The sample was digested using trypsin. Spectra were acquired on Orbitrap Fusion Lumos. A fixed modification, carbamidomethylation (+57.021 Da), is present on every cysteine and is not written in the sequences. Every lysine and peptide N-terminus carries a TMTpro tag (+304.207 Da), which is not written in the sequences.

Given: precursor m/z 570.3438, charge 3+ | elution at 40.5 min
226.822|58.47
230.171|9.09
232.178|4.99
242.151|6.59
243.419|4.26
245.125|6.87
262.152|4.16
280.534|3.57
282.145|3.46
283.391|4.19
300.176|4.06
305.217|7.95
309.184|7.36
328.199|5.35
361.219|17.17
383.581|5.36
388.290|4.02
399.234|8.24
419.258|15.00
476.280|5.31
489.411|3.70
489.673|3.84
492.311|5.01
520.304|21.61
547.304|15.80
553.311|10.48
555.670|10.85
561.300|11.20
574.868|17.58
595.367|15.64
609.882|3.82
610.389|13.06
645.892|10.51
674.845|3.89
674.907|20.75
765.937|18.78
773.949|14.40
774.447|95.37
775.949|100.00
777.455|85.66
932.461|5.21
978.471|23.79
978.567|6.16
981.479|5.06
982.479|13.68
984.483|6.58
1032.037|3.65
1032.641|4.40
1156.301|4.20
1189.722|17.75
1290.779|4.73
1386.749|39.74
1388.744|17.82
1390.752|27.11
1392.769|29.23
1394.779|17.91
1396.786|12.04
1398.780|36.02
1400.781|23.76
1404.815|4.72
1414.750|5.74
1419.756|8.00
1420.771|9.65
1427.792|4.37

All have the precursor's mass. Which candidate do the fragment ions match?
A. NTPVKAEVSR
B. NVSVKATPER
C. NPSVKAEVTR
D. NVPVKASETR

The answer is NTPVKAEVSR, option A. Matched fragment ions of the b and y series: 12 for A, 3 for B, 3 for C and 4 for D.

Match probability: 99%
Peak annotations:
245.125: y2-NH3+
262.152: y2+
305.217: intact tag
361.219: y3+
419.258: b1+
492.311: a2+
520.304: b2+
561.300: y5+
574.868: b5++
595.367: y8++
610.389: b6++
645.892: y9++
674.907: b7++
1189.722: y8+
1290.779: y9+